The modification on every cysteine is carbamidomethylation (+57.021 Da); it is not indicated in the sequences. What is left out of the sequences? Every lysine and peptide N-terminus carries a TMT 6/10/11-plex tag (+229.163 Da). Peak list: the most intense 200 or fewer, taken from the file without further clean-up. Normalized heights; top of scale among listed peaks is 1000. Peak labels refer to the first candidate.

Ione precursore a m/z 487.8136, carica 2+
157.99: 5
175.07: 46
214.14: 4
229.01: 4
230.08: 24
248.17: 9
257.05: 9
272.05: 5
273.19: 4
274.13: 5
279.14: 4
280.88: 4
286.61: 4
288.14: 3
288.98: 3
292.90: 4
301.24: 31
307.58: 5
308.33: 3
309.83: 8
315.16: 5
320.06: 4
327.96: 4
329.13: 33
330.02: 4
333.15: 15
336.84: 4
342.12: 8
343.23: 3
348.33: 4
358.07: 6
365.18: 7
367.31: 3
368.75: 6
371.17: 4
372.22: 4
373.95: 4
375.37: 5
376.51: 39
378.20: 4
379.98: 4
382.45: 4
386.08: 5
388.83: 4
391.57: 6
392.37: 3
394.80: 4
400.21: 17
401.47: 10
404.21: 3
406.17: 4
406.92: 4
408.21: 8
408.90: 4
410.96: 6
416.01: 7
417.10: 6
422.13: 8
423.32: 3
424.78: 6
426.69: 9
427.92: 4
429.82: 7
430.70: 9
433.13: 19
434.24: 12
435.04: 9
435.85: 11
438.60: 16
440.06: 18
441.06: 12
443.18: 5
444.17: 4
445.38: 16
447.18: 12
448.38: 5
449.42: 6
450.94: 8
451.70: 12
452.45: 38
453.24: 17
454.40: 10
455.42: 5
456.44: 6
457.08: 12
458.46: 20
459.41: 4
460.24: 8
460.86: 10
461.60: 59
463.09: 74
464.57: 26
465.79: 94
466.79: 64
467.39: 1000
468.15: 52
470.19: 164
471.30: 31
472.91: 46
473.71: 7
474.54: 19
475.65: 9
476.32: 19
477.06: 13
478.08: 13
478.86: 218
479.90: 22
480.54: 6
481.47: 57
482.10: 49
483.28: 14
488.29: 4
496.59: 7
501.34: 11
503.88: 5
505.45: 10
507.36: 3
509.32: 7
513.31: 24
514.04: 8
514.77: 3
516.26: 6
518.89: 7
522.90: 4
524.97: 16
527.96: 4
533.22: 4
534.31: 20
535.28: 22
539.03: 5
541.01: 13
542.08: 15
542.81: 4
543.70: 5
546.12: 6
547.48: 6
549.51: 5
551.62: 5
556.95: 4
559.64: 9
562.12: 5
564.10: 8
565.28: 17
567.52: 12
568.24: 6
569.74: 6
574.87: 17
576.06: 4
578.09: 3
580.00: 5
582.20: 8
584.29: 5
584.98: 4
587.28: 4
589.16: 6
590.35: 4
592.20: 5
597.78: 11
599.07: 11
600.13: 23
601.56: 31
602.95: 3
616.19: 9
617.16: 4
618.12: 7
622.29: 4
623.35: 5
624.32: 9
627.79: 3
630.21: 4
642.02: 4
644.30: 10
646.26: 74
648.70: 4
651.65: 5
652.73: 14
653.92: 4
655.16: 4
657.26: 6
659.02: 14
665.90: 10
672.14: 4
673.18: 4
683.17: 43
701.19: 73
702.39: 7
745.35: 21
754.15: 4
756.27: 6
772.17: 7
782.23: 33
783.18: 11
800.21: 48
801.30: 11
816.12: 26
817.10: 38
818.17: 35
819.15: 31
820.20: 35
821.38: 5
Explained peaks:
- y(1) +R, 175.07
- y(6), 646.26
- b(1) +V, 329.13
- b(3) +AL, 513.31
- a(1), 301.24
- p-H2O++, 478.86
Suggested sequence: VALSTVR (prob. 0.75); else AVLSSLR (prob. 0.20)
Measured neutral mass: 973.613 Da

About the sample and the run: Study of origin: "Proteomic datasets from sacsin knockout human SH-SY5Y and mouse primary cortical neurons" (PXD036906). Taxonomy: Mus musculus. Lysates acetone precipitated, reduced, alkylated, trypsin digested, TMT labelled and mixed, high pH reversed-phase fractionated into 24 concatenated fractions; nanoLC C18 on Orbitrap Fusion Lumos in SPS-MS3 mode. The protein sample was treated with trypsin for digestion. Ion dissociation was performed by CID. Fragment m/z values are accurate only to about 0.5.